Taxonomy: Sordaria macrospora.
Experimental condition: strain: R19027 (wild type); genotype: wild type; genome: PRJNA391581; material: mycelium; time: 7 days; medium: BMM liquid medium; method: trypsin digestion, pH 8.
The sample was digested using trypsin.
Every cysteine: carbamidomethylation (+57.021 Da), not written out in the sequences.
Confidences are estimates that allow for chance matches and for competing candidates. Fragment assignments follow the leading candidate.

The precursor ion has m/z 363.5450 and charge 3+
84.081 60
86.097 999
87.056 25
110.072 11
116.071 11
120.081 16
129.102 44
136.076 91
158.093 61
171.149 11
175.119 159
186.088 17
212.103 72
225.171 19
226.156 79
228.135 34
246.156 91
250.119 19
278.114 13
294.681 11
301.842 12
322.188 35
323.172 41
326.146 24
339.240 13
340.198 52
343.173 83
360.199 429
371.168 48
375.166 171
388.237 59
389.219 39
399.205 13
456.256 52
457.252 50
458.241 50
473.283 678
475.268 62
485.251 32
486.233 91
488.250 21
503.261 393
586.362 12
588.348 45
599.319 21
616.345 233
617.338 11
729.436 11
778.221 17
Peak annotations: immonium K-NH3 at 84.081 | immonium L/I at 86.097 | immonium N at 87.056 | immonium Y at 136.076 | y1-NH3 at 158.093 | y1 at 175.119 | internal NA at 186.088 | internal PN at 212.103 | b2 at 226.156 | internal LN at 228.135 | y2 at 246.156 | internal NY-CO at 250.119 | internal NY at 278.114 | b3-H2O at 322.188 | b3-NH3 at 323.172 | b3 at 340.198 | y3-NH3 at 343.173 | y3 at 360.199 | internal PNY at 375.166 | y4-NH3 at 456.256 | y4 at 473.283 | a4 at 475.268 | b4-H2O at 485.251 | b4-NH3 at 486.233 | internal PNYI at 488.250 | b4 at 503.261 | y5 at 586.362 | a5 at 588.348 | b5-NH3 at 599.319 | b5 at 616.345 | b6 at 729.436
Possible peptides:
1) KPNYILNAR [high]
Modified residues: none
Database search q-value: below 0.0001
Protein: Involucrin repeat protein (SMACR_04816, A0A8S8ZXQ8)
Location: 1434-1442
Measured neutral mass: 1087.613 Da
Order not shown by the fragments: K1-P2